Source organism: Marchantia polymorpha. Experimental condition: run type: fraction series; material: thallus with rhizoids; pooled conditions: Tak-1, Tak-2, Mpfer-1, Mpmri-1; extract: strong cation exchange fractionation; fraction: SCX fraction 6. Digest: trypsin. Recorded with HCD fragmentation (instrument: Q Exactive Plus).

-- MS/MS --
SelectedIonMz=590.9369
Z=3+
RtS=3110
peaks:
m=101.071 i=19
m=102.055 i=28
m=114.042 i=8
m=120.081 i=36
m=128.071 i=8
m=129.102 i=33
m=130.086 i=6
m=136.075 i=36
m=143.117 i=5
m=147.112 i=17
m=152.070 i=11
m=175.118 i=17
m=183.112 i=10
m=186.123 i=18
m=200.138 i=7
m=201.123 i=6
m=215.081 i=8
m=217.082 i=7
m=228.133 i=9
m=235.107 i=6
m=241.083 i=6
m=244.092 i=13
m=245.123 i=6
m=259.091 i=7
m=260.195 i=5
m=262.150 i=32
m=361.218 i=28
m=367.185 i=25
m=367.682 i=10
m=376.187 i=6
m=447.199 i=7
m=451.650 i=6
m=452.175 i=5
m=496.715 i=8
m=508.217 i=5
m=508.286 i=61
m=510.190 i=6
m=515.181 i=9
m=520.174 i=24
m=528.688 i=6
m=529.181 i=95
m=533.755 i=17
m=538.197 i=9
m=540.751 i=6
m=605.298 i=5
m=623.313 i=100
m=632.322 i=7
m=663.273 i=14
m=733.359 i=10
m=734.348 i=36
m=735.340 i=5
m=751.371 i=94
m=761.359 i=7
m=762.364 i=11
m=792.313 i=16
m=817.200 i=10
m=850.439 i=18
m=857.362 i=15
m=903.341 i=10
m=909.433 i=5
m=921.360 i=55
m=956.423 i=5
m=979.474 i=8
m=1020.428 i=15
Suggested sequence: GKGGM(ox)TDEEVQDFVSR (confidence 0.99)
PTMs: oxidation on M5 | Theoretical neutral mass: 1769.7890 Da | Intensity explained: 65% | Bond coverage: 11 of 15 | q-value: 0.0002 | Neutral mass: 1769.789 Da
Assignments: 623.313 y5 | 751.371 y6 | 508.286 y4 | 921.360 b9 | 120.081 immonium F | 734.348 y6-NH3 | 262.150 y2 | 102.055 immonium E | 361.218 y3 | 367.185 y6-H2O²⁺ | 101.071 immonium Q | 186.123 b2 | 850.439 y7 | 175.118 y1 | 792.313 b8 | 857.362 b9-CH4SO | 1020.428 b10 | 663.273 b7 | 244.092 internal-QD | 903.341 b9-H2O | 733.359 y6-H2O | 228.133 internal-VQ | 979.474 y8 | 447.199 b5 | 259.091 internal-EE | 200.138 internal-VQ-CO | 217.082 internal-TD | 245.123 y2-NH3 | 376.187 y6²⁺ | 241.083 internal-EE-H2O | 605.298 y5-H2O | 452.175 b9-H2O²⁺ | 956.423 b10-CH4SO